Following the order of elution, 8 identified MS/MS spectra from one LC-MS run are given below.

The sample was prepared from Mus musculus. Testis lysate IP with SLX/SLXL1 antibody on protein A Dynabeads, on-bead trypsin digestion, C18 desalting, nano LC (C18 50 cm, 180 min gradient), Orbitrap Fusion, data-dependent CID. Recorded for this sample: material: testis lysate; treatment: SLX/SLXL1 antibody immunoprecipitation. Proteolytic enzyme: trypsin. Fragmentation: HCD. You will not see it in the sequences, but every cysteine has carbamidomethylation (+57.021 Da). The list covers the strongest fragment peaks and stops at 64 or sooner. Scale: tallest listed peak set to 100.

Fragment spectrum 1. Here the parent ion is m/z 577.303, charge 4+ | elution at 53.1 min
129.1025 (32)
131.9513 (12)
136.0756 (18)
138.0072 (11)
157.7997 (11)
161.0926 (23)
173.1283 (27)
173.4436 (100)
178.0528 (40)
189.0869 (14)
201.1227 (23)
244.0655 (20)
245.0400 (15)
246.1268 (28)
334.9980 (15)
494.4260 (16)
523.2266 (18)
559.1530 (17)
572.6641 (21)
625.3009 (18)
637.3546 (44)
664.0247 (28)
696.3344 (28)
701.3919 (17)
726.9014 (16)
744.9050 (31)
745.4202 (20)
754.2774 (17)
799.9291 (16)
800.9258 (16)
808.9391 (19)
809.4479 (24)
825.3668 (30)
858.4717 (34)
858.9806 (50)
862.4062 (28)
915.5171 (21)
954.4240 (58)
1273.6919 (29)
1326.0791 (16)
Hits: {"TSECIVQSKPVERPSVQYAK": "90%"}
Elemental formula: C99H164N28O33S | Share of listed intensity explained: 39%
Fragment annotation: 129.1025 (y1-H2O) | 136.0756 (Y immonium) | 161.0926 (a2) | 189.0869 (b2) | 201.1227 (y2-NH3) | 572.6641 (y15+++) | 637.3546 (y11++) | 701.3919 (y12++) | 744.9050 (y13++) | 799.9291 (y14-H2O++) | 808.9391 (y14++) | 809.4479 (y14++ isotope) | 858.4717 (y15++) | 858.9806 (y15++ isotope) | 1273.6919 (y11)

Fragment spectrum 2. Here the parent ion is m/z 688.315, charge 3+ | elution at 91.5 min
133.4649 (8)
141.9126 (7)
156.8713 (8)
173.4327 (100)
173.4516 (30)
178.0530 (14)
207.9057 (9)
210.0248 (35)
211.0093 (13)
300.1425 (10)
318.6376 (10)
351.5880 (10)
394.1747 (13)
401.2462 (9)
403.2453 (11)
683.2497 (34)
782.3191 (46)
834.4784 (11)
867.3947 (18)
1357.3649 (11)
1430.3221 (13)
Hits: {"LHVMQEELDSVVCECSK": "90%"}
Elemental formula: C84H139N23O31S3 | Share of listed intensity explained: 26%
Fragment annotation: 394.1747 (y3) | 683.2497 (y5) | 782.3191 (y6) | 867.3947 (b7)

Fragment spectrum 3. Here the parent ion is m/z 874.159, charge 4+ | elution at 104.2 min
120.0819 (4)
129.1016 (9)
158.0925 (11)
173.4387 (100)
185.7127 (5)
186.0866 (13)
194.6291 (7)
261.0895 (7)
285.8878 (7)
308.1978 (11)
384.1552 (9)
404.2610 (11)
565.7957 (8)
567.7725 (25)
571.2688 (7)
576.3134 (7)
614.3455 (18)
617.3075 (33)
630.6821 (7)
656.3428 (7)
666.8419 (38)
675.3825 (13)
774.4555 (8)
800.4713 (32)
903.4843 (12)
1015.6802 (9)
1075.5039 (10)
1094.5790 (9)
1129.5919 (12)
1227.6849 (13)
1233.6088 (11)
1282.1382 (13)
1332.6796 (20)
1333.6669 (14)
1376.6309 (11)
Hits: {"NASELDLMEVQNPVTHDDGNANPEEVVGDTRK": "90%"}
Elemental formula: C143H229N43O57S | Share of listed intensity explained: 22%
Fragment annotation: 129.1016 (y1-H2O) | 158.0925 (a2) | 186.0866 (b2) | 384.1552 (b4-H2O) | 404.2610 (y3) | 576.3134 (y5) | 675.3825 (y6) | 774.4555 (y7) | 903.4843 (y8) | 1075.5039 (y20++) | 1129.5919 (y10)

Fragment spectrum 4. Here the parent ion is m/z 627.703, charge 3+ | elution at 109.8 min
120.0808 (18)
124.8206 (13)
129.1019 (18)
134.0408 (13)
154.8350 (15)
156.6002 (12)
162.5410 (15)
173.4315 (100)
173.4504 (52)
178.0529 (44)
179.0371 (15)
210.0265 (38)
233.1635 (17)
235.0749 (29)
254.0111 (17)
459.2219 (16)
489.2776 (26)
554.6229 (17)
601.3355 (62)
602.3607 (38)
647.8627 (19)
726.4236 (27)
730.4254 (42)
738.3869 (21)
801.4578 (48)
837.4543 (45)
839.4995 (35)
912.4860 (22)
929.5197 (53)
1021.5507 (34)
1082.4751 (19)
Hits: {"LKQEINLLQAQLSNLR": "90%"}
Elemental formula: C82H145N25O25 | Share of listed intensity explained: 31%
Fragment annotation: 489.2776 (y4) | 602.3607 (y5) | 726.4236 (b6) | 730.4254 (y6) | 801.4578 (y7) | 839.4995 (b7) | 912.4860 (y8-NH3) | 929.5197 (y8)

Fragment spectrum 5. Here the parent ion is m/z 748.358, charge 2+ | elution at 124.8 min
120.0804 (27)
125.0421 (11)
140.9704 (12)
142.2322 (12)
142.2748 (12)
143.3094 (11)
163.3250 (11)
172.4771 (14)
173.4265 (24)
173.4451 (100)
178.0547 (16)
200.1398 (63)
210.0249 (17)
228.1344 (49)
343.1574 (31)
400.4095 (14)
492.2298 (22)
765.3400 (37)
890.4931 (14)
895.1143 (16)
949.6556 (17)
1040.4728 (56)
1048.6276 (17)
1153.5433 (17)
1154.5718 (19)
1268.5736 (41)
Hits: {"NLDIFQSWSEEK": "90%"}
Elemental formula: C67H98N16O23 | Share of listed intensity explained: 51%
Fragment annotation: 120.0804 (F immonium) | 200.1398 (a2) | 228.1344 (b2) | 343.1574 (b3) | 492.2298 (y4) | 765.3400 (y6) | 1040.4728 (y8) | 1153.5433 (y9) | 1268.5736 (y10)

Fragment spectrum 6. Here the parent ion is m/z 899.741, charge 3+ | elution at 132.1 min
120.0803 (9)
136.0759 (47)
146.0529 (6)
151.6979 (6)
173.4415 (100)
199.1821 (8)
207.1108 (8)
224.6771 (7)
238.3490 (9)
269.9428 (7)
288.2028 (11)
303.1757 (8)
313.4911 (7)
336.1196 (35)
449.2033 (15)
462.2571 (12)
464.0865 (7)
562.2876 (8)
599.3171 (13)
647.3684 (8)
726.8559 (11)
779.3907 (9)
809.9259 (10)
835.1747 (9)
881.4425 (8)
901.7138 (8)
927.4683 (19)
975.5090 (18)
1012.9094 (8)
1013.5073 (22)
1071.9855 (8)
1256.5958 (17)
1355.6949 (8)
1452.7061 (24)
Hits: {"DGYLLLLDYDSDEEEEQAHSEVK": "90%"}
Elemental formula: C116H173N27O47 | Share of listed intensity explained: 25%
Fragment annotation: 136.0759 (Y immonium) | 336.1196 (b3) | 449.2033 (b4) | 462.2571 (y4) | 562.2876 (b5) | 599.3171 (y5)

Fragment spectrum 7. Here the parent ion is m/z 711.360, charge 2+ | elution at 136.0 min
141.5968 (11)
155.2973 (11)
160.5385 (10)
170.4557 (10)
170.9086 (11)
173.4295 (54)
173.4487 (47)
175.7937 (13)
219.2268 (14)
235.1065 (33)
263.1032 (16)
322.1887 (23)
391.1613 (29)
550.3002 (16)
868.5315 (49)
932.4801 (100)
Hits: {"DFQVPAVDLDFR": "90%"}
Elemental formula: C65H96N16O20 | Share of listed intensity explained: 48%
Fragment annotation: 235.1065 (a2) | 263.1032 (b2) | 322.1887 (y2) | 391.1613 (b3) | 550.3002 (y4) | 932.4801 (y8)

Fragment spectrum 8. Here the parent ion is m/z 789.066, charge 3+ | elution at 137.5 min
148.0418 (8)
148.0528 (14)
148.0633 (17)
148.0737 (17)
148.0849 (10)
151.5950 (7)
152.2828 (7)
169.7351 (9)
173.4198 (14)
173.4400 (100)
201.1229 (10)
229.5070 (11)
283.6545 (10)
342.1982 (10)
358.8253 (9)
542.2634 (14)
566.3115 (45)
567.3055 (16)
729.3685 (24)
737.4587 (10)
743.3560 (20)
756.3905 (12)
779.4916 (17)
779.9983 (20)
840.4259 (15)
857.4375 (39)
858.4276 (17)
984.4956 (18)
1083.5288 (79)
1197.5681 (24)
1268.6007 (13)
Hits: {"IDITANDIQLANPEQYPFFR": "90%"}
Elemental formula: C108H161N27O33 | Share of listed intensity explained: 48%
Fragment annotation: 201.1229 (a2) | 283.6545 (y4++) | 342.1982 (b3) | 542.2634 (y8++) | 566.3115 (y4) | 729.3685 (y5) | 743.3560 (b7) | 857.4375 (y6) | 984.4956 (b9) | 1083.5288 (y8) | 1197.5681 (y9) | 1268.6007 (y10)